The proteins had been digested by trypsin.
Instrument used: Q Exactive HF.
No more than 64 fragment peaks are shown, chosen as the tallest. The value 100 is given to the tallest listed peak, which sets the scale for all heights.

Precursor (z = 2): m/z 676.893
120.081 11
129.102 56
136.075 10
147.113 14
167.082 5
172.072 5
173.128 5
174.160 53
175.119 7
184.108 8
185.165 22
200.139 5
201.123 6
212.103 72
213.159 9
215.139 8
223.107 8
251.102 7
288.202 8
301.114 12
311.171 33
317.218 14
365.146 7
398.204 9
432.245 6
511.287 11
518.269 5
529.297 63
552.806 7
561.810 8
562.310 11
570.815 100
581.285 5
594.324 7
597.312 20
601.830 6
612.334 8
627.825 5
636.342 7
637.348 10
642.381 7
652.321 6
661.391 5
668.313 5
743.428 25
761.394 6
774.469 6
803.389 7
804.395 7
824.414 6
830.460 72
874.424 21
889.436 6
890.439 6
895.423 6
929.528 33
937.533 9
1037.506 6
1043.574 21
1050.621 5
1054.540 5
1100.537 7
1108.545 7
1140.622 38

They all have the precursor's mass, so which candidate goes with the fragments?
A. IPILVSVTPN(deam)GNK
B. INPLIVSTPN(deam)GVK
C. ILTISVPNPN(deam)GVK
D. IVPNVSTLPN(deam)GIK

Best fit: D

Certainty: confident
Assignments: y(1)-H2O (129.102), y(1) (147.113), internal-PN-CO (184.108), a(2) (185.165), internal-PN (212.103), b(2) (213.159), internal-TL (215.139), internal-VPN (311.171), y(3) (317.218), internal-PNVS (398.204), y(4) (432.245), y(5) (529.297), y(11)-H2O^2 (561.810), y(11)-H2O^2+i (562.310), y(11)^2 (570.815), internal-PNVSTL (612.334), y(6) (642.381), y(7) (743.428), y(8) (830.460), y(9) (929.528), y(10) (1043.574), y(11) (1140.622)